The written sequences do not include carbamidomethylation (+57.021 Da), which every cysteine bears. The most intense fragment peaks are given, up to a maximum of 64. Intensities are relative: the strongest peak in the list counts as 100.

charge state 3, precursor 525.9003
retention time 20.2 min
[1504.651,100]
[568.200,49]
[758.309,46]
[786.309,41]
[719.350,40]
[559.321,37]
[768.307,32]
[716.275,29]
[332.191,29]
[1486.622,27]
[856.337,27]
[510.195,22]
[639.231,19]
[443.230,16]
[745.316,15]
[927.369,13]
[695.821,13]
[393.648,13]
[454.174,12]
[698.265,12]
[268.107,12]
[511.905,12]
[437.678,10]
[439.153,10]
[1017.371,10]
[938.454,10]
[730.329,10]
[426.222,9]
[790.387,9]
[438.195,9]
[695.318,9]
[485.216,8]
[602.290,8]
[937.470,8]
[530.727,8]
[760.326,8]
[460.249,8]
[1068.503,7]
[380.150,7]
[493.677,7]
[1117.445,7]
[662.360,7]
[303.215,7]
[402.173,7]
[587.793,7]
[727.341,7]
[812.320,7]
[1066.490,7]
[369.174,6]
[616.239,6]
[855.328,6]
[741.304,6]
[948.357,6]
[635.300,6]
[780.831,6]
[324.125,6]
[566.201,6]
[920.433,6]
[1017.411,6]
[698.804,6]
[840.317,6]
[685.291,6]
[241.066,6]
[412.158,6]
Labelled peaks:
| m/z | ion |
|---|---|
| 332.191 | y3+ |
| 460.249 | y4+ |
| 559.321 | y5+ |
| 719.350 | y6+ |
| 790.387 | y7+ |
| 937.470 | y8+ |
| 1066.490 | y9+ |
| 602.290 | y10++ |
| 695.318 | y12++ |
| 1504.651 | y13+ |
| 510.195 | b5+ |
| 639.231 | b6+ |
| 786.309 | b7+ |
| 1017.371 | b9+ |
| 443.230 | y4-NH3+ |
| 920.433 | y8-NH3+ |
| 1486.622 | y13-H2O+ |
| 768.307 | b7-H2O+ |
| 840.317 | b8-NH3+ |
| 758.309 | a7+ |
| 485.216 | int. HEFA |
| 695.821 | y12++ iso1 |
Best hit: AN[Deamidated]GEHEFACVQGQK (near certain, 98%)
Molecular formula: C65H98N20O24S; Precursor mass error: +0.5 ppm; Explained intensity: 54%; Backbone bonds with an ion: 10 of 13; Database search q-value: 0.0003; Residues whose order the peaks leave open: G3-E4, G12-K14

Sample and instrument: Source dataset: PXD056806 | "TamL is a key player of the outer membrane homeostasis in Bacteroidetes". The sample was obtained from Flavobacterium johnsoniae. Recorded for this sample: medium: CYE medium. The protein sample was treated with trypsin for digestion. Acquisition was done on timsTOF Pro.